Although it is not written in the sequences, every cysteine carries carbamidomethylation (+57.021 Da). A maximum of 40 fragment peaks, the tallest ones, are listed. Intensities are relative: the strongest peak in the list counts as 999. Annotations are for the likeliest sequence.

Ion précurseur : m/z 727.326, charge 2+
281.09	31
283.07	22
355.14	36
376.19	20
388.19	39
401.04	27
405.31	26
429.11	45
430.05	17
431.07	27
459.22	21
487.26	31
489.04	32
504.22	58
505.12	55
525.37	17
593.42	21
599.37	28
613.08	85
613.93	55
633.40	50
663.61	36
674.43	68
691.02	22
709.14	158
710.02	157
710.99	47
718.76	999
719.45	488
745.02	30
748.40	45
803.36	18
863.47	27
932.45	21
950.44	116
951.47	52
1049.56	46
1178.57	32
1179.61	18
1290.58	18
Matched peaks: y3 (376.19), y5 (633.40), y6 (748.40), y7 (863.47), y9 (1049.56), y10 (1178.57), b3 (405.31), b3-NH3 (388.19), b7-H2O (803.36), b11-NH3 (1290.58), y8 or b8 (950.44), precursor-H2O++ (718.76), y10 isotope (1179.61)
Possible identities:
1) QFEVSDDEKNDK 0.99
Modifications: none; Chemical formula: C60H92N16O26; Backbone bonds with an ion: 6 of 11; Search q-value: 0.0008; Species: Saccharomyces cerevisiae; Observed mass: 1452.637 Da

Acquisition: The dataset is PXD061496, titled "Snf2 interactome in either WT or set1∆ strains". Material from Saccharomyces cerevisiae was analysed. Sample conditions: material: Snf2-GFP affinity purification; extract: GFP nanobody pull-down, in-gel trypsin digest. Digestion enzyme: trypsin. Measured on Orbitrap Fusion. Fragments were measured at unit resolution, so match them within 0.5 m/z.